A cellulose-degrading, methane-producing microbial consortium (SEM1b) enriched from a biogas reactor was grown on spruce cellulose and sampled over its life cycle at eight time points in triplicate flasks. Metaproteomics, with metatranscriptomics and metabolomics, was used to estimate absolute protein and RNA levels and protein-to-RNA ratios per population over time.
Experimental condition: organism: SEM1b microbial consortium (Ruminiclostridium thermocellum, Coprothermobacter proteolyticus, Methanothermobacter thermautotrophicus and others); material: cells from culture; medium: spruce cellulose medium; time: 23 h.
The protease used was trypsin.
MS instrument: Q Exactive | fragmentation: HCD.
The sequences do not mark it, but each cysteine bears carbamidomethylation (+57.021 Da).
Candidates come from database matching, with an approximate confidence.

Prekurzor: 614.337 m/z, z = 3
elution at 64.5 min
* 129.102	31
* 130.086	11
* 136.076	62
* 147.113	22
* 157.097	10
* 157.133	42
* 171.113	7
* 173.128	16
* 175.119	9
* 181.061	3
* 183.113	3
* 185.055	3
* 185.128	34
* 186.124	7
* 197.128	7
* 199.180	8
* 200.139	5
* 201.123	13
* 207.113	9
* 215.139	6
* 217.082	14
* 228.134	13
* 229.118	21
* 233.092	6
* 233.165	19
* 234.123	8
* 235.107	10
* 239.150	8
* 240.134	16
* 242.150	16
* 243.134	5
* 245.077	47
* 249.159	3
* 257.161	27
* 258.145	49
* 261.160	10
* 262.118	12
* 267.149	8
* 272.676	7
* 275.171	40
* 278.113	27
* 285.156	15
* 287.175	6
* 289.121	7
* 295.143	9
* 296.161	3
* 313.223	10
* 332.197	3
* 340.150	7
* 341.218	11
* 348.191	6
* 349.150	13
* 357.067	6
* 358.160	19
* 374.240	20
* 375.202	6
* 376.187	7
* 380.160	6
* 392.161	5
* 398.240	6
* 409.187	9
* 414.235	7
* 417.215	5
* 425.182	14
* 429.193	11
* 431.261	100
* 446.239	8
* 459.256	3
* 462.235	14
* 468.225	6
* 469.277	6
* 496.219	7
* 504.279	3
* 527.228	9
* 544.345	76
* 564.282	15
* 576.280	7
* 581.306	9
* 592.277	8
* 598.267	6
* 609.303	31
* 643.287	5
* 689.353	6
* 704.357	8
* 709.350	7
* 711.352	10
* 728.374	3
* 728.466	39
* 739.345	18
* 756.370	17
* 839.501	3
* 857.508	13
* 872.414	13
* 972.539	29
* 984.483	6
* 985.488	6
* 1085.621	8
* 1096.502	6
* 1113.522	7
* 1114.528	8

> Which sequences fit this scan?
LAYNFFIN[Deamidated]Q[Deamidated]LAIGVQK, 0.99

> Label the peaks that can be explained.
129.102	y1-H2O
130.086	y1-NH3
136.076	Y immonium
147.113	y1
157.097	internal-GV
157.133	a2
171.113	internal-IG
185.128	b2
200.139	internal-VQ-CO
201.123	internal-IN[Deamidated]-CO
207.113	internal-AY-CO
215.139	internal-Q[Deamidated]L-CO
217.082	internal-N[Deamidated]Q[Deamidated]-CO
228.134	internal-VQ
229.118	internal-IN[Deamidated]
233.165	internal-FI-CO
234.123	internal-NF-CO
235.107	internal-AY
242.150	internal-AIG
243.134	internal-Q[Deamidated]L
245.077	internal-N[Deamidated]Q[Deamidated]
257.161	y2-H2O
258.145	y2-NH3
261.160	internal-FI
262.118	internal-NF
267.149	internal-FF-CO
272.676	y5²⁺
275.171	y2
278.113	internal-YN
285.156	internal-GVQ
295.143	internal-FF
341.218	internal-AIGV
348.191	b3
349.150	internal-AYN
358.160	internal-IN[Deamidated]Q[Deamidated]
374.240	y3
376.187	internal-FIN[Deamidated]
398.240	internal-IGVQ
409.187	internal-NFF
414.235	y4-NH3
425.182	internal-YNF
431.261	y4
462.235	b4
496.219	internal-AYNF
544.345	y5
581.306	a5
592.277	b5-NH3
609.303	b5
728.374	a6
728.466	y7
739.345	b6-NH3
756.370	b6
857.508	y8
972.539	y9
984.483	b8
985.488	b8 13C
1085.621	y10
1096.502	b9-NH3
1113.522	b9
1114.528	b9 13C

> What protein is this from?
Fe-S oxidoreductase (COPRO5265_1239, B5Y9U8, Coprothermobacter proteolyticus), residues 78 to 93.

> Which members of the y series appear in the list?
y1, y2, y3, y4, y5, y7, y8, y9 and y10.